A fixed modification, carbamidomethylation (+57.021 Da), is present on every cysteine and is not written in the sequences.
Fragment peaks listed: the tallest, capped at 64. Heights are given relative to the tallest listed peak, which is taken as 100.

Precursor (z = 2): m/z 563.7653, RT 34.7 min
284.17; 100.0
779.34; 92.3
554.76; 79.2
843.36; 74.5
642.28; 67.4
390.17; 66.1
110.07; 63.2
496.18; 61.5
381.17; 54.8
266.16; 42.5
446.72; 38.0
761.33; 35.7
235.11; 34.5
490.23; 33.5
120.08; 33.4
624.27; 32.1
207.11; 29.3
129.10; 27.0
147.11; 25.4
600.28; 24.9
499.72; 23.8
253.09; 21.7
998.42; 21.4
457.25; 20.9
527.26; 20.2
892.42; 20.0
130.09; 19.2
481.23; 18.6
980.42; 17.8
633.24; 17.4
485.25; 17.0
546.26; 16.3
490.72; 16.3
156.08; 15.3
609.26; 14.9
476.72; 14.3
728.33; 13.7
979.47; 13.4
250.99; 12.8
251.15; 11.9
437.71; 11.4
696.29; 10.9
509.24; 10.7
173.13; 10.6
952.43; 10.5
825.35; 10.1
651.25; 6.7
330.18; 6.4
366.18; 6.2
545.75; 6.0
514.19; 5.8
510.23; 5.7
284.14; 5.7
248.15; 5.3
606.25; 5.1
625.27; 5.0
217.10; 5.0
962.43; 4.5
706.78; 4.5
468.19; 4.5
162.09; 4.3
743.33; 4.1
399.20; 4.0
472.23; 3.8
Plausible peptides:
- FSIHDQDHK (0.99)
Modified residues: none
Molecular formula: C49H71N15O16
Calculated monoisotopic mass: 1125.5203 Da
Error: -3.8 ppm
Intensity explained: 83%
Bond coverage: 8 of 8
Protein: Interleukin-37 (IL37, Q9NZH6)
Observed mass: 1125.516 Da
Residues the ladder does not order: none
Annotated peaks:
284.17; 100.0 (y2)
779.34; 92.3 (y6)
554.76; 79.2 (p-H2O²⁺)
843.36; 74.5 (b7)
642.28; 67.4 (y5)
390.17; 66.1 (y6²⁺)
110.07; 63.2 (immonium H)
496.18; 61.5 (internal HDQD)
381.17; 54.8 (y6-H2O²⁺)
266.16; 42.5 (y2-H2O)
446.72; 38.0 (y7²⁺)
761.33; 35.7 (y6-H2O)
235.11; 34.5 (b2)
490.23; 33.5 (y8²⁺)
120.08; 33.4 (immonium F)
624.27; 32.1 (y5-H2O)
207.11; 29.3 (a2)
129.10; 27.0 (y1-H2O)
147.11; 25.4 (y1)
600.28; 24.9 (b5)
499.72; 23.8 (unassigned)
253.09; 21.7 (internal HD)
998.42; 21.4 (unassigned)
457.25; 20.9 (a4)
527.26; 20.2 (y4)
892.42; 20.0 (y7)
130.09; 19.2 (y1-NH3)
481.23; 18.6 (y8-H2O²⁺)
980.42; 17.8 (b8)
633.24; 17.4 (unassigned)
485.25; 17.0 (b4)
546.26; 16.3 (unassigned)
490.72; 16.3 (unassigned)
156.08; 15.3 (unassigned)
609.26; 14.9 (unassigned)
476.72; 14.3 (unassigned)
728.33; 13.7 (b6)
979.47; 13.4 (unassigned)
250.99; 12.8 (unassigned)
251.15; 11.9 (internal IH)
437.71; 11.4 (y7-H2O²⁺)
696.29; 10.9 (unassigned)
509.24; 10.7 (y4-H2O)
173.13; 10.6 (unassigned)
952.43; 10.5 (a8)
825.35; 10.1 (b7-H2O)
651.25; 6.7 (unassigned)
330.18; 6.4 (b3-H2O)
366.18; 6.2 (internal IHD)
545.75; 6.0 (unassigned)
514.19; 5.8 (unassigned)
510.23; 5.7 (y4-NH3)
284.14; 5.7 (unassigned)
248.15; 5.3 (unassigned)
606.25; 5.1 (unassigned)
625.27; 5.0 (unassigned)
217.10; 5.0 (b2-H2O)
962.43; 4.5 (unassigned)
706.78; 4.5 (unassigned)
468.19; 4.5 (unassigned)
162.09; 4.3 (unassigned)
743.33; 4.1 (unassigned)
399.20; 4.0 (unassigned)
472.23; 3.8 (unassigned)

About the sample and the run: The sample was prepared from Homo sapiens. Enzyme used for proteolysis: trypsin. Fragment ions were generated by HCD.